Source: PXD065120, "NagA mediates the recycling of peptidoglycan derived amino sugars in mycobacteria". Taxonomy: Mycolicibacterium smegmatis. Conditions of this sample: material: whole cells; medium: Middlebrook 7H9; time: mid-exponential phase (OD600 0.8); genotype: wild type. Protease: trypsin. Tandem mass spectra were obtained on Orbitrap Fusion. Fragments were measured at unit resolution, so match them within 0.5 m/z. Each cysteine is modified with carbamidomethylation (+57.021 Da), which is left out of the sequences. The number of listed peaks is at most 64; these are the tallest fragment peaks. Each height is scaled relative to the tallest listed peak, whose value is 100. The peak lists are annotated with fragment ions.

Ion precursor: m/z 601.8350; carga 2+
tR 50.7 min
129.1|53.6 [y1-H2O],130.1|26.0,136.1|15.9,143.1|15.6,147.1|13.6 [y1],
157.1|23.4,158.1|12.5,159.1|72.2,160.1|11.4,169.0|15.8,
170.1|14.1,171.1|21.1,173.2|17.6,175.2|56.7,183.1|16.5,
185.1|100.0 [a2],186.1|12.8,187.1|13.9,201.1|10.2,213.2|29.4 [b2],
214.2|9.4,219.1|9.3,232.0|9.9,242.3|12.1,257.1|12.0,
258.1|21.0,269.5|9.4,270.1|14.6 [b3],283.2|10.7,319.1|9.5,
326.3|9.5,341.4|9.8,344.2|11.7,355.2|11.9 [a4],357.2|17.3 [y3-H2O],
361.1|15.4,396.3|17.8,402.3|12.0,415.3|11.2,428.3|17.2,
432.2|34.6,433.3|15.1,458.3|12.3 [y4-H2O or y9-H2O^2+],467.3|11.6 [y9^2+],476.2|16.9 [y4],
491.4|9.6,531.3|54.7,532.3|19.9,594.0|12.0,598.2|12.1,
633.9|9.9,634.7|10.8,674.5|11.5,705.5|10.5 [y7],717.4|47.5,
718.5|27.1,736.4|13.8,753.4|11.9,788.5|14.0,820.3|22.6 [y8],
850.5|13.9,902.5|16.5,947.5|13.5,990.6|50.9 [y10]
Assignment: VIGIDASATIDK
Certainty: 99%
PTMs: none; Formula: C52H91N13O19; Precursor mass error: +0.0 ppm; Intensity explained: 29%; From protein: 1-aminocyclopropane-1-carboxylate deaminase (MSMEG_6740, A0R710); Measured neutral mass: 1201.655 Da; Order taken from the database: V1-I2, A6-A8, T9-D11